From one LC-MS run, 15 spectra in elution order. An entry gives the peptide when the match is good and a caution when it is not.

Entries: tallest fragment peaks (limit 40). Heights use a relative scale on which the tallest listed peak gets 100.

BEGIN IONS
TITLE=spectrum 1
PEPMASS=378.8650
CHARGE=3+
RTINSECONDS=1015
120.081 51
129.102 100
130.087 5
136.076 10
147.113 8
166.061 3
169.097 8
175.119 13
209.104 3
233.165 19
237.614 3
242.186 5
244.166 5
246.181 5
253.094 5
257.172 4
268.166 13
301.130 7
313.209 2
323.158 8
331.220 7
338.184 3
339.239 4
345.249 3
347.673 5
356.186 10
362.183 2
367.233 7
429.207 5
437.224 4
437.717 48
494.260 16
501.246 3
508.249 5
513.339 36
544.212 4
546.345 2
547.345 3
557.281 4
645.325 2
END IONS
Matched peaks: 175.119 is y(1); 331.220 is y(2); 356.186 is y(5) 2+; 437.717 is y(6) 2+; 494.260 is y(7) 2+; 313.209 is y(2)-H2O; 557.281 is y(4)-NH3; 347.673 is y(5)-NH3 2+; 429.207 is y(6)-NH3 2+; 233.165 is a(2); 301.130 is YH internal; 544.212 is YHQN(deam) internal; 120.081 is F immonium; 136.076 is Y immonium
Top candidate: FIYHQN(deam)RR
Assignment confidence: probable
Runners-up: FIYHQ(deam)NRR - outside chance
The site of the modification is ambiguous.
Elemental formula: C51H75N17O13
Source protein: Hephaestin (cp, A0A8C4EIT7)
Location: 651-658
Taxon: Dicentrarchus labrax
Residues whose order the peaks leave open: H4-N6

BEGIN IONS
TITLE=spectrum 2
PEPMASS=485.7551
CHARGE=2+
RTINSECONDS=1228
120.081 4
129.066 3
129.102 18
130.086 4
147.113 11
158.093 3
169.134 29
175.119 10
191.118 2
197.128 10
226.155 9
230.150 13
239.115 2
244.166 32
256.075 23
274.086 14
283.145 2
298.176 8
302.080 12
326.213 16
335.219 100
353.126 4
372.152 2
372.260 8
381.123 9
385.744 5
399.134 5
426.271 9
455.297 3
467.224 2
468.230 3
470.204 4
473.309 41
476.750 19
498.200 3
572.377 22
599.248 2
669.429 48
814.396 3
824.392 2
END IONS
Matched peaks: 147.113 is y(1); 244.166 is y(2); 372.260 is y(3); 473.309 is y(4); 572.377 is y(5); 669.429 is y(6); 335.219 is y(6) 2+; 385.744 is y(7) 2+; 302.080 is b(3); 399.134 is b(4); 498.200 is b(5); 599.248 is b(6); 824.392 is b(8); 129.102 is y(1)-H2O; 130.086 is y(1)-NH3; 226.155 is y(2)-H2O; 455.297 is y(4)-H2O; 326.213 is y(6)-H2O 2+; 381.123 is b(4)-H2O; 274.086 is a(3); 470.204 is a(5); 476.750 is parent-H2O 2+; 169.134 is PV-CO internal; 197.128 is PV internal; 230.150 is TK internal; 298.176 is TPV internal; 426.271 is PVTK internal
Top candidate: C(pyrocam)GTPVTKPK
Assignment confidence: favoured
Runners-up: nothing close

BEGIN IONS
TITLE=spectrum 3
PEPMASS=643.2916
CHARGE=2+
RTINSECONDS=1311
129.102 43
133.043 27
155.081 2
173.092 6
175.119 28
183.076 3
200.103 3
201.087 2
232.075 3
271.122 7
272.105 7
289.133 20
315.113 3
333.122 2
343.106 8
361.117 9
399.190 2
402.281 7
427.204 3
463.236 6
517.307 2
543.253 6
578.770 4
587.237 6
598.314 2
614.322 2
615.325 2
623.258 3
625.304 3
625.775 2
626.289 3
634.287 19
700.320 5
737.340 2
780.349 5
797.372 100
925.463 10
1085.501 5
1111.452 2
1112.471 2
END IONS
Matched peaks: 175.119 is y(1); 427.204 is y(3); 587.237 is y(4); 700.320 is y(5); 797.372 is y(6); 399.190 is y(6) 2+; 925.463 is y(7); 463.236 is y(7) 2+; 1085.501 is y(8); 543.253 is y(8) 2+; 578.770 is y(9) 2+; 201.087 is b(2); 361.117 is b(3); 780.349 is y(6)-NH3; 183.076 is b(2)-H2O; 343.106 is b(3)-H2O; 173.092 is a(2); 333.122 is a(3); 634.287 is parent-H2O 2+; 232.075 is AC(cam) internal; 289.133 is C(cam)K internal; 623.258 is PLC(cam)HD internal; 133.043 is C(cam) immonium
Top candidate: EAC(cam)KPLC(cam)HDR
Assignment confidence: secure
Runners-up: nothing close
Elemental formula: C51H84N18O17S2
Source protein: Cystatin fetuin-A-type domain-containing protein (ahsg1, A0A8P4FWC9)
Location: 213-222
Taxon: Dicentrarchus labrax
Residues whose order the peaks leave open: H8-D9

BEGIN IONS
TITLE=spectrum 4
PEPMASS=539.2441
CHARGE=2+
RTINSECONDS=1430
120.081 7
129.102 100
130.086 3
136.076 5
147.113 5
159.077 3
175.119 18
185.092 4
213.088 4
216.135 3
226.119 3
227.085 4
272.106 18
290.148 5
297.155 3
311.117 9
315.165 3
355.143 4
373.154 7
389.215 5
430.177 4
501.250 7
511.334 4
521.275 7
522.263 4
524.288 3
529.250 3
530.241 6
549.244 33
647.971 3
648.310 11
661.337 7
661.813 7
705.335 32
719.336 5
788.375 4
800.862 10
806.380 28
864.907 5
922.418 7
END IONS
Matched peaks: 175.119 is y(1); 290.148 is y(2); 389.215 is y(3); 549.244 is y(4); 648.310 is y(5); 705.335 is y(6); 806.380 is y(7); 272.106 is b(2); 373.154 is b(3); 430.177 is b(4); 529.250 is b(5); 788.375 is y(7)-H2O; 355.143 is b(3)-H2O; 501.250 is a(5); 530.241 is parent-H2O 2+; 159.077 is TG internal
Top candidate: C(pyrocam)KTGVC(cam)VDR
Assignment confidence: favoured
Runners-up: nothing close

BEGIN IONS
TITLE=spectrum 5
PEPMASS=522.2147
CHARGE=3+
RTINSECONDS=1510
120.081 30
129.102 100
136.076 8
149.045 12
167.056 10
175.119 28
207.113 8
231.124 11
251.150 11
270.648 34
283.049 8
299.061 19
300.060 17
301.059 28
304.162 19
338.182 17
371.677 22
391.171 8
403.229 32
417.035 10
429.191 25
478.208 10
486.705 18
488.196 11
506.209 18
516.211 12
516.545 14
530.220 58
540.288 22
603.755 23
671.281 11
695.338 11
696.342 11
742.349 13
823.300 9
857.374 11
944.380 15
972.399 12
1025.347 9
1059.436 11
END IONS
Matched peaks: 175.119 is y(1); 304.162 is y(2); 403.229 is y(3); 540.288 is y(4); 270.648 is y(4) 2+; 742.349 is y(6); 371.677 is y(6) 2+; 857.374 is y(7); 429.191 is y(7) 2+; 972.399 is y(8); 486.705 is y(8) 2+; 1059.436 is y(9); 530.220 is y(9) 2+; 603.755 is y(10) 2+; 506.209 is b(4); 823.300 is b(7); 1025.347 is b(9); 488.196 is b(4)-H2O; 478.208 is a(4); 516.211 is parent-H2O 3+; 516.545 is parent-NH3 3+; 120.081 is F immonium
Top candidate: C(pyrocam)SKFSDDSDHVER
Assignment confidence: favoured
Runners-up: nothing close

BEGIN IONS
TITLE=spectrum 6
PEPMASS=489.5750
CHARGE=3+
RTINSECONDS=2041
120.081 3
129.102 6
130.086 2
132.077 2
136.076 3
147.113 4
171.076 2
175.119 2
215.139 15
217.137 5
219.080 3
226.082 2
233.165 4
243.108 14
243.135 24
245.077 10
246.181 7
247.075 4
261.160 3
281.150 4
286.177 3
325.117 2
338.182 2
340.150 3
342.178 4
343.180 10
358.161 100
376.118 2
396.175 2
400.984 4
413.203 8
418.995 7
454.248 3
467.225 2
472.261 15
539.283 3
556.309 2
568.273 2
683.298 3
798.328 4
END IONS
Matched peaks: 175.119 is y(1); 338.182 is y(2); 467.225 is y(3); 568.273 is y(4); 683.298 is y(5); 798.328 is y(6); 556.309 is b(5); 539.283 is b(5)-NH3; 136.076 is Y immonium
Top candidate: KALDQLDDTEYR
Assignment confidence: probable
Runners-up: nothing close
Elemental formula: C62H99N17O24
Source protein: Apolipoprotein A-I (LOC127362115, A0A8P4GDQ8)
Location: 49-60
Taxon: Dicentrarchus labrax
Residues whose order the peaks leave open: K1-Q5

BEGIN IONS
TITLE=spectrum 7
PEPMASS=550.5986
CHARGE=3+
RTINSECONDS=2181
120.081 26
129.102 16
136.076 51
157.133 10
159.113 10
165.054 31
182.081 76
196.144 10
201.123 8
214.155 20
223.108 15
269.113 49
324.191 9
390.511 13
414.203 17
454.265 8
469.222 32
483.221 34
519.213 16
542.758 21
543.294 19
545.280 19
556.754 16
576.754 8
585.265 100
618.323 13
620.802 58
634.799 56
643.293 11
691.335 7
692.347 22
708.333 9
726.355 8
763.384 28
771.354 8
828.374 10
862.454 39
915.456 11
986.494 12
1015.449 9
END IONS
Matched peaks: 182.081 is y(1); 269.113 is y(2); 643.293 is b(5); 771.354 is b(6); 828.374 is b(7); 483.221 is b(8) 2+; 556.754 is b(9) 2+; 585.265 is b(10) 2+; 634.799 is b(11) 2+; 691.335 is b(12) 2+; 576.754 is b(10)-NH3 2+; 201.123 is IS internal; 120.081 is F immonium; 136.076 is Y immonium
Top candidate: GREYHQGHFGVISY
Assignment confidence: secure
Runners-up: nothing close
Elemental formula: C75H104N22O21
Source protein: Alpha-2-macroglobulin (LOC127362165, A0A8P4G730)
Location: 699-712
Taxon: Dicentrarchus labrax
Residues whose order the peaks leave open: G1-H5

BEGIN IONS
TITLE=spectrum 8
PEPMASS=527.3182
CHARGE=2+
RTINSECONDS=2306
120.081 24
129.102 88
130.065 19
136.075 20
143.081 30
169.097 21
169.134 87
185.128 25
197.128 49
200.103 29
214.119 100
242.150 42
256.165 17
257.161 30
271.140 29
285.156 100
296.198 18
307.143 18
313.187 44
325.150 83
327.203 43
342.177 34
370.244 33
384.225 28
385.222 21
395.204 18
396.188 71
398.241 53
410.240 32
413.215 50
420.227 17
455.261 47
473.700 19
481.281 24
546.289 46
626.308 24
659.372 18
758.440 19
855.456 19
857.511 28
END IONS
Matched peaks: 546.289 is y(5); 659.372 is y(6); 758.440 is y(7); 857.511 is y(8); 197.128 is b(2); 296.198 is b(3); 129.102 is y(1)-H2O; 169.134 is a(2)
Top candidate: PVVVLPSNTK
Assignment confidence: probable
Runners-up: nothing close
Elemental formula: C48H84N12O14
Source protein: Transcobalamin-like C-terminal domain-containing protein (tcn2, A0A8C4IJE5)
Location: 316-325
Taxon: Dicentrarchus labrax
Residues whose order the peaks leave open: P1-V2, P6-K10

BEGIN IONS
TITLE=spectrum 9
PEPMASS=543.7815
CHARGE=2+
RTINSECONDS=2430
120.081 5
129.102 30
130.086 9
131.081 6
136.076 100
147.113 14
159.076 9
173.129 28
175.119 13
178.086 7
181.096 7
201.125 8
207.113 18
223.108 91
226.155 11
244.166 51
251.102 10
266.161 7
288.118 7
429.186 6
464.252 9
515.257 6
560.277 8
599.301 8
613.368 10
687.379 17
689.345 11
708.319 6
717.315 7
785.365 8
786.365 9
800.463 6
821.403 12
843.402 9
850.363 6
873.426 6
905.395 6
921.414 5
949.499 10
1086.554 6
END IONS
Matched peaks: 147.113 is y(1); 244.166 is y(2); 464.252 is y(4); 708.319 is y(6); 821.403 is y(7); 949.499 is y(8); 266.161 is b(2); 843.402 is b(7); 129.102 is y(1)-H2O; 130.086 is y(1)-NH3; 226.155 is y(2)-H2O; 1086.554 is parent; 136.076 is Y immonium
Top candidate: HKLEDGYPK
Assignment confidence: secure
Runners-up: nothing close
Elemental formula: C49H75N13O15
Residues whose order the peaks leave open: E4-D5, G6-Y7

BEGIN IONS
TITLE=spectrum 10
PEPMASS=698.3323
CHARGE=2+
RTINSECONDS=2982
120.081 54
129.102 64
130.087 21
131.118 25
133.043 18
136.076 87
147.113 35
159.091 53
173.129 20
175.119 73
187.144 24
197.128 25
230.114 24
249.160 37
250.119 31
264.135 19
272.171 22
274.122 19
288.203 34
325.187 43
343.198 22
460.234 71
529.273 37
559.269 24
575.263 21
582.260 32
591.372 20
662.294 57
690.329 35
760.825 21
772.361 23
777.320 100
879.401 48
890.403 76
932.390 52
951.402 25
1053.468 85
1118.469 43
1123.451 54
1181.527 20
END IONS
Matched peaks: 175.119 is y(1); 272.171 is y(2); 460.234 is y(4); 575.263 is y(5); 662.294 is y(6); 777.320 is y(7); 890.403 is y(8); 1053.468 is y(9); 1181.527 is y(10); 343.198 is b(3); 582.260 is y(10)-H2O 2+; 197.128 is b(2)-H2O; 325.187 is b(3)-H2O; 187.144 is a(2); 230.114 is TQ internal; 136.076 is Y immonium
Top candidate: LTQYIDSN(deam)GMPR
Assignment confidence: secure
Runners-up: nothing close
Elemental formula: C59H94N16O21S
Source protein: calcium/calmodulin-dependent protein kinase (camk2d1, A0A8C4HNH2)
Location: 460-471
Taxon: Dicentrarchus labrax
Residues whose order the peaks leave open: L1-T2, G9-M10

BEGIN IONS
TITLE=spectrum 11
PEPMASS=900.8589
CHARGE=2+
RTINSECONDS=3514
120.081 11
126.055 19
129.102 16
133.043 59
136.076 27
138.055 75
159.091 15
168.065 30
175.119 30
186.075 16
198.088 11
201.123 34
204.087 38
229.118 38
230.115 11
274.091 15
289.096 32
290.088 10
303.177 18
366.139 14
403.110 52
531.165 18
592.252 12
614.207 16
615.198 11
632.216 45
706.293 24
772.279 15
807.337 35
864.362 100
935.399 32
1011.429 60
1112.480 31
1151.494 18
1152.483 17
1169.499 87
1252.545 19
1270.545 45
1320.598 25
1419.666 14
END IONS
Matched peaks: 175.119 is y(1); 303.177 is y(2); 592.252 is y(4); 706.293 is y(5); 807.337 is y(6); 864.362 is y(7); 1011.429 is y(8); 1112.480 is y(9); 1169.499 is y(10); 1270.545 is y(11); 403.110 is b(3); 531.165 is b(4); 632.216 is b(5); 1151.494 is y(10)-H2O; 1252.545 is y(11)-H2O; 614.207 is b(5)-H2O; 772.279 is b(7)-H2O; 230.115 is QT internal; 289.096 is C(cam)Q internal; 120.081 is F immonium; 133.043 is C(cam) immonium
Top candidate: C(pyrocam)VC(cam)QTGTFGTNC(cam)EQR
Assignment confidence: favoured
Runners-up: nothing close

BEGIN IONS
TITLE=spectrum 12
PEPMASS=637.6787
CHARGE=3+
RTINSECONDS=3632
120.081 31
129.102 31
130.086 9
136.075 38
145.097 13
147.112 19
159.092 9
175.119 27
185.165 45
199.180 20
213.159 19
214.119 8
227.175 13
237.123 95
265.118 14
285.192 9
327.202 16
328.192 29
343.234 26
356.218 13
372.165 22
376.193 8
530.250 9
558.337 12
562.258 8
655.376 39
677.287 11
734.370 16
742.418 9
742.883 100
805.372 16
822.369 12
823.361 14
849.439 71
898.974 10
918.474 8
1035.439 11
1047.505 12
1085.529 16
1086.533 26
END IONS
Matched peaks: 175.119 is y(1); 742.883 is y(13) 2+; 849.439 is y(16) 2+; 898.974 is y(17) 2+; 213.159 is b(2); 327.202 is b(4); 734.370 is y(13)-NH3 2+; 185.165 is a(2); 214.119 is VGG internal; 159.092 is W immonium
Top candidate: IVGGVPGNSPWTVSLRDR selected as M+1
Assignment confidence: probable
Runners-up: nothing close
Elemental formula: C84H136N26O25
Source protein: Macrophage stimulating 1 (mst1, A0A8P4K5J9)
Location: 539-556
Taxon: Dicentrarchus labrax
Residues whose order the peaks leave open: P6-D17

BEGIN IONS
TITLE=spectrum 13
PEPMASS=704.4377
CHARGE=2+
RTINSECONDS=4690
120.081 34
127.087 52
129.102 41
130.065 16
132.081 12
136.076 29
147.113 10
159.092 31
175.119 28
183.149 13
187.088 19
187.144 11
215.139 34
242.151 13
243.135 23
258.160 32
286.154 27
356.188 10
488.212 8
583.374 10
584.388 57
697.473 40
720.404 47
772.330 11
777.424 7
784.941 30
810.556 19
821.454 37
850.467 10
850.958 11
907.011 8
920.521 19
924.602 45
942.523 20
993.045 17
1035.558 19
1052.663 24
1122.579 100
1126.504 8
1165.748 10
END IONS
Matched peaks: 175.119 is y(1); 584.388 is y(5); 697.473 is y(6); 810.556 is y(7); 924.602 is y(8); 1052.663 is y(9); 1165.748 is y(10); 583.374 is y(10) 2+; 243.135 is b(2); 215.139 is a(2)
Top candidate: EILQNILPALKR
Assignment confidence: secure
Runners-up: nothing close
Elemental formula: C64H114N18O17
Residues whose order the peaks leave open: E1-I2, P8-K11

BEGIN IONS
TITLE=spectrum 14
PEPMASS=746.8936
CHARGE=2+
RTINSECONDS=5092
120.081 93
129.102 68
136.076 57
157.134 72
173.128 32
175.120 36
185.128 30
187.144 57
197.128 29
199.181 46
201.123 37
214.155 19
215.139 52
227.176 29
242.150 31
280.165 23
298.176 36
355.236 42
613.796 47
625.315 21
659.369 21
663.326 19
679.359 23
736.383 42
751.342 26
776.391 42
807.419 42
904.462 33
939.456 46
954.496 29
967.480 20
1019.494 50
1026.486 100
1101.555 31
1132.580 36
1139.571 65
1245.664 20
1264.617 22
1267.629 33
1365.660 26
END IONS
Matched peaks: -
Top candidate: none found

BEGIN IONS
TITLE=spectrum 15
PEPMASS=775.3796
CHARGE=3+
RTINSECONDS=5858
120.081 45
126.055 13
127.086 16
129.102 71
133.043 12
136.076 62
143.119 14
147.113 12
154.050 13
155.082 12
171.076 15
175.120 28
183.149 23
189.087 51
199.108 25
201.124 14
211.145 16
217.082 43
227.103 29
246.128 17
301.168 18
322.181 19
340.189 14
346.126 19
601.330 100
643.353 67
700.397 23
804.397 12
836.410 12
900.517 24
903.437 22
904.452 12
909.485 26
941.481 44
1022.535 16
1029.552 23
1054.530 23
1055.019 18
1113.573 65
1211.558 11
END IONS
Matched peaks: -
Top candidate: none found

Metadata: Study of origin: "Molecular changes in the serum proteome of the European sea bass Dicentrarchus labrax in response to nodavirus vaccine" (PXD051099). Sampled organism(s): Dicentrarchus labrax. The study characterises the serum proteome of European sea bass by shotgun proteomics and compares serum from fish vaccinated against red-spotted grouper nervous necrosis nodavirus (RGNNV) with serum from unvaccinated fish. Experimental condition: material: blood serum. Protease for the digest: trypsin. The instrument used was Orbitrap Exploris 480.